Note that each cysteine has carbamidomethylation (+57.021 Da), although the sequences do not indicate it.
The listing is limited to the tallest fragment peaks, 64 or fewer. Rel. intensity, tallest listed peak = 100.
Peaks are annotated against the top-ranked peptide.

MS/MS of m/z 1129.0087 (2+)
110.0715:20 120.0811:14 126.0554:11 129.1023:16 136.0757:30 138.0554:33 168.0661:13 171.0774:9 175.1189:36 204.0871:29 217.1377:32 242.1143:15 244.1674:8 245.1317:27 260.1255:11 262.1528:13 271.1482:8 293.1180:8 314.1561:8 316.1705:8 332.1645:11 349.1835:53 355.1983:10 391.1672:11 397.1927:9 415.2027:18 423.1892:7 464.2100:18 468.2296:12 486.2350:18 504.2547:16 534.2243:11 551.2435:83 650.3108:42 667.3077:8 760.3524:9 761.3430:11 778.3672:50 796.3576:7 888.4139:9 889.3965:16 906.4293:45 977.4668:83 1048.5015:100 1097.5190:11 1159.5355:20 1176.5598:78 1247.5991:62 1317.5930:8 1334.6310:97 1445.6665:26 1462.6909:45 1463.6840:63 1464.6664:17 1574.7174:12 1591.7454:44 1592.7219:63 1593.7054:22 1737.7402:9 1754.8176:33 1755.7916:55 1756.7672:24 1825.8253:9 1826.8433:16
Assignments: none made
Plausible peptides: unknown
Neutral mass: 2256.003 Da

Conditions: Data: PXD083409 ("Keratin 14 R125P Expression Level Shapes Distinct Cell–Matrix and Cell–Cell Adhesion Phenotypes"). The origin of the sample is Homo sapiens. The sample: material: integrin adhesion complexes from keratinocytes; time: 72 h culture; extract: DTBP-crosslinked integrin adhesion complex isolation, in-gel trypsin digestion. Peptides were generated by digestion with trypsin. Measurements were performed with Q Exactive HF as the instrument.